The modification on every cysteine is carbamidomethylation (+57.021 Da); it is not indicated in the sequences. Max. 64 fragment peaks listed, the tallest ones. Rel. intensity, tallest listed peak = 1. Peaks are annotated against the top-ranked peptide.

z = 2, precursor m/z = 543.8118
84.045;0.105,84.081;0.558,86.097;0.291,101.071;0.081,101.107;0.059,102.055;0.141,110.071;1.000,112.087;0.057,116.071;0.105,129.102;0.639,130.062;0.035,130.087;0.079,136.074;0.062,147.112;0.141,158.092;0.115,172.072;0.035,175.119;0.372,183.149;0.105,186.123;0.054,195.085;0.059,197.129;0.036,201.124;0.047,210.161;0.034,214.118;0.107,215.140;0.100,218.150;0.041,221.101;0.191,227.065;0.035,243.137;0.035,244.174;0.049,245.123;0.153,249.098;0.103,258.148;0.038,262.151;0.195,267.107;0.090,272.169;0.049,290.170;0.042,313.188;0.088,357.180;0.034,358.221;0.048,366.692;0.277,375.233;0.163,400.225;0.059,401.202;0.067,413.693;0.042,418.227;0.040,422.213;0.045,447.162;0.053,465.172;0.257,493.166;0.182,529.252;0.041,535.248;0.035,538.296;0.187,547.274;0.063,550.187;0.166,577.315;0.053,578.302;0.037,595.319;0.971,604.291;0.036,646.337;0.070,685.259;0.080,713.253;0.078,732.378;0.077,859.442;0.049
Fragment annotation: 147.112 = y1+ +K, 290.170 = y2+ +E(me), 418.227 = y3+ +Q, 547.274 = y4+ +E, 646.337 = y5+ +V, 859.442 = y7+ +NV, 129.102 = y1-H2O+, 130.087 = y1-NH3+, 401.202 = y3-NH3+, 210.161 = b2-H2O+, 101.107 = a1+, 84.045 = imm(E-H2O), 84.081 = imm(K-NH3), 101.071 = imm(Q), 102.055 = imm(E)
Likeliest peptide: KVNVVEQE(me)K
Probability: 0.40
Measured neutral mass: 1085.609 Da

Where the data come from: The sample was prepared from Mus musculus. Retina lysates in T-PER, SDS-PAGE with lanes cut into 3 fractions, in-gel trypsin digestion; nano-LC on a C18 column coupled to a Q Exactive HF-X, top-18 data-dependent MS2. Sample conditions: strain: C57BL/6J; material: retina; extract: global proteome (no glycan enrichment). Proteolysis was carried out with trypsin. The experiment used HCD for fragmentation.